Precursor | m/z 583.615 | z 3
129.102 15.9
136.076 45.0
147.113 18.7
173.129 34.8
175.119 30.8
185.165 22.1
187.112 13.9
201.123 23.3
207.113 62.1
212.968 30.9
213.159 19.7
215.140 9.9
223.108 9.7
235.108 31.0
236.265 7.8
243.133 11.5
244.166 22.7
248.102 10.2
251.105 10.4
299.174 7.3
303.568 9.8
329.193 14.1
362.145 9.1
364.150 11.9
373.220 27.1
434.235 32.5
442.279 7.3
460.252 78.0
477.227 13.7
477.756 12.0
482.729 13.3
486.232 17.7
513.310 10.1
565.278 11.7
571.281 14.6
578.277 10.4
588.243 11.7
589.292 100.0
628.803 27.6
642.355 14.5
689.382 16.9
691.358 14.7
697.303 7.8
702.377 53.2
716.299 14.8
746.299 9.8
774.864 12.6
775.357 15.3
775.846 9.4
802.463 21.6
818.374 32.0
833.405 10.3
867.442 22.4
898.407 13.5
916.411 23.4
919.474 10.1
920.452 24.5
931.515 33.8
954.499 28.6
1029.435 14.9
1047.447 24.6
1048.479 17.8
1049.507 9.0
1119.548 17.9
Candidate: LSYEHAQSMIESPTR
Assignment confidence: 0.99
Modifications: none | Cleavages seen: 11 of 14 | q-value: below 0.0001 | Protein's organism: Bos taurus
Labelled peaks: 136.076 [Imm-Y]; 173.129 [a2]; 175.119 [y1]; 187.112 [y3^2]; 201.123 [b2]; 215.140 [int IE-28]; 243.133 [int IE]; 373.220 [y3]; 460.252 [y4]; 571.281 [y5-18]; 589.292 [y5]; 628.803 [y11^2]; 702.377 [y6]; 774.864 [y13^2]; 818.374 [y14^2]; 833.405 [y7]; 898.407 [b8-18]; 916.411 [b8]; 920.452 [y8]; 1029.435 [b9-18]; 1047.447 [b9]; 1119.548 [y10]
Further peaks fit a co-eluting peptide: IVSPQEALPGR [z=2] - 213.159 [b2]; 329.193 [y3]; 442.279 [y4]; 513.310 [y5]; 642.355 [y6]; 954.499 [y9]

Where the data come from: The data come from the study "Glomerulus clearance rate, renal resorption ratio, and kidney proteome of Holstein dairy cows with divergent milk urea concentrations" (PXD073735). Sample origin: Bos taurus. Recorded for this sample: strain: German Holstein; material: kidney cortex and medulla; medium: total mixed ration, 15% crude protein. The digesting enzyme was trypsin. Spectrometer: Q Exactive HF.